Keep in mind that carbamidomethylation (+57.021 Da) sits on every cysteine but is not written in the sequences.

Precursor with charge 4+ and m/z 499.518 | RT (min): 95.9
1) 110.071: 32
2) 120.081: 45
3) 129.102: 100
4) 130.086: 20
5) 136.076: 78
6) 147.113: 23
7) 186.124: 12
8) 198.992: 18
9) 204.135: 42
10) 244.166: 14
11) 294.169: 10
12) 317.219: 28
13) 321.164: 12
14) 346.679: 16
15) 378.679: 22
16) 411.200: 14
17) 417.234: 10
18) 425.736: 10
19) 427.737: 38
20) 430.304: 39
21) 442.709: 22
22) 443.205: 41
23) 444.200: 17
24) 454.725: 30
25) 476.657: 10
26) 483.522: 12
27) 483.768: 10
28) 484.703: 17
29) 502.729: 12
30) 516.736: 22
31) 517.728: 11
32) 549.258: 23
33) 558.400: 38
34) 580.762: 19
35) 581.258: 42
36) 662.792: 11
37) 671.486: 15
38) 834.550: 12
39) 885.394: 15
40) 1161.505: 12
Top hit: HRVTM[Oxidation]N[Deamidated]EFEYLKLLGK
How sure: 98%
Modified residues: oxidation on M5 and deamidation on N6
Chemical formula: C90H143N23O26S
Matched intensity: 71%
Backbone bonds with an ion: 12 of 15
Species: Homo sapiens
Fragment annotation:
- immonium H, 110.071
- immonium F, 120.081
- y1-H2O, 129.102
- y1-NH3, 130.086
- immonium Y, 136.076
- y1, 147.113
- y2-H2O, 186.124
- y2, 204.135
- b2, 294.169
- y3, 317.219
- b5^2+, 321.164
- b6^2+, 378.679
- y4, 430.304
- b7^2+, 443.205
- precursor-CH4SO^4+, 483.522
- precursor-CH4SO^4+ isotope, 483.768
- b8^2+, 516.736
- y5, 558.400
- b9^2+, 581.258
- b10^2+, 662.792
- y6, 671.486
- y7, 834.550
- b7, 885.394
- b9, 1161.505

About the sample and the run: Derived from Homo sapiens. HA-AKT1 immunoprecipitated from transfected HEK293T cells, SDS-PAGE band excised, trypsin digested; EASY nLC 1200, C18 50 cm column, 180 min gradient; Orbitrap Fusion Lumos DDA with HCD; MaxQuant search. Experimental condition: strain: HEK293T; material: cells; genotype: HA-AKT1 overexpression; time: 48 h post transfection; extract: HA immunoprecipitation, AKT1 gel band. enzyme=trypsin. How were the spectra acquired? On Orbitrap Fusion Lumos, using HCD.